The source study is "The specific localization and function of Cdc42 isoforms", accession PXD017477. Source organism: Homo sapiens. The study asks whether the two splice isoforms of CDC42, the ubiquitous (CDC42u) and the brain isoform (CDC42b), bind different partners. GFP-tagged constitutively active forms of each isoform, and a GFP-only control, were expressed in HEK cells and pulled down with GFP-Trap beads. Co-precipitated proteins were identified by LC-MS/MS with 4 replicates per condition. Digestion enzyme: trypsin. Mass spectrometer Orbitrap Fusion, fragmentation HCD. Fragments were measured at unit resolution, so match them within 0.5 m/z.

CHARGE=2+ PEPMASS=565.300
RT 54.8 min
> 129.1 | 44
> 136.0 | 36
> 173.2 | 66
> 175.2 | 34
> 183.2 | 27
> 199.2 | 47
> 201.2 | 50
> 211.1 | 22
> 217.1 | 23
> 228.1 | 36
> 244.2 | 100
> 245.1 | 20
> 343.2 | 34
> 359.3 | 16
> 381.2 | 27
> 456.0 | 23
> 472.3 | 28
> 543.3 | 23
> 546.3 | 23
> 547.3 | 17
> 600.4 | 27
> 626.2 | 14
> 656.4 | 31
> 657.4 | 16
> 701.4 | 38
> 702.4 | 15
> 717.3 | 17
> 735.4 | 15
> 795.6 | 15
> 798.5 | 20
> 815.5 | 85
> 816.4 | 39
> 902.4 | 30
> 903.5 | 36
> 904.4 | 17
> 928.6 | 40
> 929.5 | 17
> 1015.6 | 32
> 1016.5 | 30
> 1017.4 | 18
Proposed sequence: LNDMIDAIPK (0.99)
Intensity explained: 31%
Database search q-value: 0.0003
Taxon: Homo sapiens
Observed mass: 1128.585 Da
Peak identities: 129.1 -> y1-18 | 211.1 -> b2-17 | 228.1 -> b2 | 244.2 -> y2 | 343.2 -> b3 | 543.3 -> y5 | 656.4 -> y6 | 657.4 -> y6 iso1 | 902.4 -> y8 | 1016.5 -> y9 | 1017.4 -> y9 iso1